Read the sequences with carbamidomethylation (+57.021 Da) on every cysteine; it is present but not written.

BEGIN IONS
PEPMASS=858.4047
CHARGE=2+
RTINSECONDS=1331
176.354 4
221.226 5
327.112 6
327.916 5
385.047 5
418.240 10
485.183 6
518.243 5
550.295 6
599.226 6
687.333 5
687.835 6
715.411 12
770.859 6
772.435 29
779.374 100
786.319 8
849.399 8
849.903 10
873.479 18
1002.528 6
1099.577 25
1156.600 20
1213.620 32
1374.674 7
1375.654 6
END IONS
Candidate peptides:
* GTPSCGGPQ[Deamidated]TGPTVTAAR (confidence 99%)
Modified residues: deamidation on Q9; Calculated monoisotopic mass: 1714.7944 Da; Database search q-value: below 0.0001; Measured neutral mass: 1714.795 Da; Stretches of unproven order: G1-T2, P3-S4, P12-V14, T15-R18
Fragment ions: 418.240 = y4; 485.183 = b5-18; 550.295 = y11^2; 599.226 = b7-18; 687.333 = y14^2; 687.835 = y14^2+i; 715.411 = y7; 770.859 = y16-17^2; 772.435 = y8; 779.374 = y16^2; 849.399 = p-18^2; 849.903 = p-17^2; 873.479 = y9; 1002.528 = y10; 1099.577 = y11; 1156.600 = y12; 1213.620 = y13

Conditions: Derived from Ferrimicrobium acidiphilum DSM 19497. Conditions of this sample: strain: DSM 19497; material: cells. enzyme=trypsin. The measurements used Orbitrap Fusion as the mass spectrometer and HCD for fragmentation.